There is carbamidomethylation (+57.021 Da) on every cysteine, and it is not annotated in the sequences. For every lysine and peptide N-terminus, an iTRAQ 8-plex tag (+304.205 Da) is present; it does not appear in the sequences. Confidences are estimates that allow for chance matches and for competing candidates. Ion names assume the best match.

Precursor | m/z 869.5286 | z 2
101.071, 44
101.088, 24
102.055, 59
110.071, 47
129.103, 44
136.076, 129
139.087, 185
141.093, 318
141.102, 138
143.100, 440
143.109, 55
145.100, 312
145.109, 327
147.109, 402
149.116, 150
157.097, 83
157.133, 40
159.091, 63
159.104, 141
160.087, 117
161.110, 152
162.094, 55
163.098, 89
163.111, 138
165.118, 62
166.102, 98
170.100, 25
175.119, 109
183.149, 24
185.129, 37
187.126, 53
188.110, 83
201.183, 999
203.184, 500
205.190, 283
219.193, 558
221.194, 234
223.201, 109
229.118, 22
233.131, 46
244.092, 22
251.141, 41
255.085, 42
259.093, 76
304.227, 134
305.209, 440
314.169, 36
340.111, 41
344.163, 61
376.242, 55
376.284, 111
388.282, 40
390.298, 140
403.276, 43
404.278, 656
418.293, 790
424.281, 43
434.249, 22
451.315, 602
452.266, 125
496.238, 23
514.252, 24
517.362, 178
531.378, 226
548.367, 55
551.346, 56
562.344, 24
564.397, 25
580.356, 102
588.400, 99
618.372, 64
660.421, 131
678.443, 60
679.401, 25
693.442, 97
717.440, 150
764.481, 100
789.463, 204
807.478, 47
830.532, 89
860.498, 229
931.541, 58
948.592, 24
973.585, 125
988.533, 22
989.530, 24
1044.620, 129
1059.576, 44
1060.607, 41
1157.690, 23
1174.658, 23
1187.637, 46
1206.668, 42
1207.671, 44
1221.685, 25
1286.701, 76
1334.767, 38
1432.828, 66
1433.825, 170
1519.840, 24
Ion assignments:
y1 +K 451.32
y2 +L 564.40
y3 +N 678.44
y4 +E 807.48
y8 1221.69
y9 +I 1334.77
b1 +V 404.28
b2 +I 517.36
b3 +A 588.40
b4 +E 717.44
b5 +L 830.53
b7 +TE 1060.61
b8 +N 1174.66
y4-H2O 789.46
a1 376.28
E immonium 102.06
tag ion 305.21
Possible peptides:
#1 VIAELTENLK	0.98
Modifications: only the fixed ones
Elemental formula: C64[13C]14H136N18[15N]2O23
Monoisotopic mass: 1737.0498 Da
Precursor mass error: -4.1 ppm
Bonds covered: 9 of 9
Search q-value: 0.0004
Protein: Tritium exchange subunit (MAE_45040, B0JTM3)
Taxon: Microcystis aeruginosa
Order not shown by the fragments: none
Likely co-fragmented peptide: LIEEALALEK (2+, m/z 869.03): b2 531.38, y2 580.36, b3 660.42, y3 693.44, y4 764.48, b5 860.50, y6 948.59, b6 973.59, b7 1044.62

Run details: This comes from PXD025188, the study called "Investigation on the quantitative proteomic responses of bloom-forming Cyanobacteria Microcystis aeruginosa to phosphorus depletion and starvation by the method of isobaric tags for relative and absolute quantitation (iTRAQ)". Species: Microcystis aeruginosa. Sample conditions: strain: FACHB-905; material: cells; medium: BG-11 with varied phosphorus; time: 7 days; mixed conditions: phosphorus 5.4 mg/L (2 replicates), 0.054 mg/L (3 replicates), 0 mg/L (3 replicates); fraction: SCX fraction 5. Enzyme used for proteolysis: trypsin. Run on Q Exactive HF, fragmented with HCD.